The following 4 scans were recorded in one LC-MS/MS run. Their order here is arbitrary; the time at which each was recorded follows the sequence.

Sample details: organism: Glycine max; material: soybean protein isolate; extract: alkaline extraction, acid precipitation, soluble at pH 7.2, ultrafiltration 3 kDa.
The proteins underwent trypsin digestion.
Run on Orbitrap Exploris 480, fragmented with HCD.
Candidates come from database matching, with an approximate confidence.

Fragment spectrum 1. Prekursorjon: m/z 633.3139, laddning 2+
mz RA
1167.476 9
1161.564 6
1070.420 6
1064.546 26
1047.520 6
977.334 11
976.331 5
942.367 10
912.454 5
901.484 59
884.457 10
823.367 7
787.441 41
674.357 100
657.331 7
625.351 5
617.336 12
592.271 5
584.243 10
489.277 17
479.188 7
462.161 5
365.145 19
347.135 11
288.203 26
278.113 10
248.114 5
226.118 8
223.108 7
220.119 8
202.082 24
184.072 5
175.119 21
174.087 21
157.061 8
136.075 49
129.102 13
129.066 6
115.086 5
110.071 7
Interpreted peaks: 175.119 y(1) +R | 489.277 y(4) +SQV | 617.336 y(5) +Q | 674.357 y(6) +G | 787.441 y(7) +L | 901.484 y(8) +N | 1064.546 y(9) +Y | 202.082 b(2) +NS | 365.145 b(3) +Y | 479.188 b(4) +N | 592.271 b(5) +L | 657.331 y(6)-17 | 884.457 y(8)-17 | 1047.520 y(9)-17 | 184.072 b(2)-18 | 347.135 b(3)-18 | 462.161 b(4)-17 | 174.087 a(2) | 278.113 internal YN | 136.075 immonium Y
Best match: NSYNLGQSQVR
P(correct): 99%
Eluted at 34.5 min

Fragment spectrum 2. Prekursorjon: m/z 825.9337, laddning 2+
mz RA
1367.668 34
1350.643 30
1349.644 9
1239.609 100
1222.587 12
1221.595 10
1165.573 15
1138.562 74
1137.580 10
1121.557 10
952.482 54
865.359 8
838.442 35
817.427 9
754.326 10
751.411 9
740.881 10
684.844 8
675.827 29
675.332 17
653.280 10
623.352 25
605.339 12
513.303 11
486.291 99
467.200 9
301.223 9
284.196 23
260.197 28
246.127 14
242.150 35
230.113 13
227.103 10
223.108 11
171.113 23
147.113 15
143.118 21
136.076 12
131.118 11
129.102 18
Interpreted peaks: 147.113 y(1) +K | 260.197 y(2) +L | 486.291 y(4) +PE | 623.352 y(5) +H | 751.411 y(6) +Q | 838.442 y(7) +S | 952.482 y(8) +N | 1138.562 y(9) +W | 1239.609 y(10) +T | 1367.668 y(11) +Q | 740.881 y(12)(2+) +I | 171.113 b(2) +GL | 284.196 b(3) +I | 513.303 b(5) +QT | 1165.573 b(10) | 129.102 y(1)-18 | 605.339 y(5)-18 | 1221.595 y(10)-18 | 1222.587 y(10)-17 | 1350.643 y(11)-17 | 675.332 y(11)-18(2+) | 675.827 y(11)-17(2+) | 143.118 a(2) | 1137.580 a(10) | 227.103 internal PE | 230.113 internal QT | 242.150 internal IQ | 467.200 internal NSQH
Best match: GLIQTWNSQHPELK
P(correct): 99%
Eluted at 43.1 min

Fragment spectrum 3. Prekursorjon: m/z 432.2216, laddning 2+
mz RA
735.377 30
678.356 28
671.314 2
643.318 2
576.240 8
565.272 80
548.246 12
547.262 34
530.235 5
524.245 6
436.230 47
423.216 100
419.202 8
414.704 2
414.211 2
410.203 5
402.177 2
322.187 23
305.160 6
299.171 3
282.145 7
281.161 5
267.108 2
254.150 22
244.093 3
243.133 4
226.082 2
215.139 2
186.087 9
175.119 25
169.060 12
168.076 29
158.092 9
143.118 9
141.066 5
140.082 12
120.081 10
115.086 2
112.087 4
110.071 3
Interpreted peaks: 175.119 y(1) +R | 322.187 y(2) +F | 436.230 y(3) +N | 565.272 y(4) +E | 678.356 y(5) +I | 735.377 y(6) +G | 186.087 b(2) +QG | 299.171 b(3) +I | 305.160 y(2)-17 | 419.202 y(3)-17 | 547.262 y(4)-18 | 548.246 y(4)-17 | 168.076 b(2)-18 | 169.060 b(2)-17 | 281.161 b(3)-18 | 282.145 b(3)-17 | 410.203 b(4)-18 | 524.245 b(5)-18 | 671.314 b(6)-18 | 158.092 a(2) | 423.216 precursor-18(2+) | 215.139 internal IE-28 | 226.082 internal EN-18 | 243.133 internal IE | 244.093 internal EN | 112.087 immonium R-17 | 120.081 immonium F
Best match: QGIENFR
P(correct): 99%
Eluted at 35.3 min

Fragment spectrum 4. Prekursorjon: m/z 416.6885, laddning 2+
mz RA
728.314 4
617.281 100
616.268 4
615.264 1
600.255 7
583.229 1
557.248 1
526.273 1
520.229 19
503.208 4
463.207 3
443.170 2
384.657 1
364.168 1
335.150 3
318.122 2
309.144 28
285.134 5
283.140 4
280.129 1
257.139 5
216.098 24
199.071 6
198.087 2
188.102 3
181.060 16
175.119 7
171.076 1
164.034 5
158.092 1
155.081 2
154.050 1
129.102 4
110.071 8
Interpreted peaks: 175.119 y(1) +R | 335.150 y(2) +C[Carbamidomethyl] | 463.207 y(3) +Q | 520.229 y(4) +G | 617.281 y(5) +P | 309.144 y(5)(2+) | 216.098 b(2) +SQ | 158.092 y(1)-17 | 318.122 y(2)-17 | 503.208 y(4)-17 | 600.255 y(5)-17 | 728.314 y(6)-17 | 198.087 b(2)-18 | 199.071 b(2)-17 | 188.102 a(2) | 155.081 internal PG | 283.140 internal QPG | 443.170 internal PGQC[Carbamidomethyl]
Best match: SQPGQC[Carbamidomethyl]R
P(correct): 99%
Eluted at 12.6 min